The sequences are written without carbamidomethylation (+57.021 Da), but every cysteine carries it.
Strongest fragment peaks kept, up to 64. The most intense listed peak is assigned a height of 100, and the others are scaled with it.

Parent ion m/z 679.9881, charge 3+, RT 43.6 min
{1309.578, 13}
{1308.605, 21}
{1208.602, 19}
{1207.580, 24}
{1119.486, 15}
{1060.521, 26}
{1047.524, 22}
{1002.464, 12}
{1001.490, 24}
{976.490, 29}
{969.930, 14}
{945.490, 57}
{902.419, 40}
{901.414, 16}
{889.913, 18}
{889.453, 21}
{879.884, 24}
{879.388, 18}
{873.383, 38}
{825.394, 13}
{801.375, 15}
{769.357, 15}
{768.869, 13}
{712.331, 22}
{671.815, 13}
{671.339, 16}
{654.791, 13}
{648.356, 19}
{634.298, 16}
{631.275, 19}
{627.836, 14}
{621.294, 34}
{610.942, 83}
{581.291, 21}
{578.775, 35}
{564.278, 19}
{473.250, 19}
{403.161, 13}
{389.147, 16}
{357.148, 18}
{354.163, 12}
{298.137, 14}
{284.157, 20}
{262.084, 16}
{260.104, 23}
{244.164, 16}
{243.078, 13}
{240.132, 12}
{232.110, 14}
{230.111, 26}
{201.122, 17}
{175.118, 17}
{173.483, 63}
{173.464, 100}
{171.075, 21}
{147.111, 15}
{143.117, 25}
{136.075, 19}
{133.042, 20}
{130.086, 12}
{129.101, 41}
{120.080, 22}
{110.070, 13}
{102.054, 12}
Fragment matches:
147.11  y1
244.16  y2
889.45  y8
976.49  y9
1047.52  y10
1308.61  y12
654.79  y12 2+
768.87  y14 2+
825.39  y15 2+
889.91  y16 2+
969.93  y17 2+
260.10  b2
389.15  b3
631.28  b5
129.10  y1-H2O
130.09  y1-NH3
712.33  b6-H2O
232.11  a2
403.16  internal CEL
102.05  Imm-E
133.04  Imm-C(cam)
Best candidate: VCELEVTCASSDSVEKPK
Confidence: almost certain, 99%
PTMs: only the fixed ones; Calculated monoisotopic mass: 2036.9395 Da; Share of listed intensity explained: 26%; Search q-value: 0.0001

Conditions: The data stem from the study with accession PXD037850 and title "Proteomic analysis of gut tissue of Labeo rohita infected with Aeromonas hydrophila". Organism of origin: Labeo rohita. Sample details: material: intestine tissue; treatment: vehicle (PBS injection); time: 48 hours post infection. The digesting enzyme was trypsin. Recorded with HCD fragmentation (instrument: Orbitrap Fusion).